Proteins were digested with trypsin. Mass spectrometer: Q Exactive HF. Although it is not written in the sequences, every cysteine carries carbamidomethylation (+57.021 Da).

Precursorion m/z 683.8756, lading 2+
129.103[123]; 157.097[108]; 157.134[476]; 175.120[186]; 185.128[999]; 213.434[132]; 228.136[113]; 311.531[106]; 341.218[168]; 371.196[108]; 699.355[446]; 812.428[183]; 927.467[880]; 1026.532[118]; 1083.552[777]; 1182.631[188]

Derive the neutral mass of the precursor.
Neutral mass: 1365.737 Da; formula: (m/z − 1.00728) × 2.

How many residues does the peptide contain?
Its length is 13 residues.

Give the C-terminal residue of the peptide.
Arginine, written R.

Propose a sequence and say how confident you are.
1. LAVGVDINATHTR	99%

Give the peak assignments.
mz,ion
129.103,internal-VG-CO
157.097,internal-VG
157.134,a2
175.120,y1
185.128,b2
228.136,internal-IN
341.218,b4
699.355,y6
812.428,y7
927.467,y8
1026.532,y9
1083.552,y10
1182.631,y11

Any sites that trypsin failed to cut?
No site was missed.

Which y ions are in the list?
y1, y6, y7, y8, y9, y10 and y11.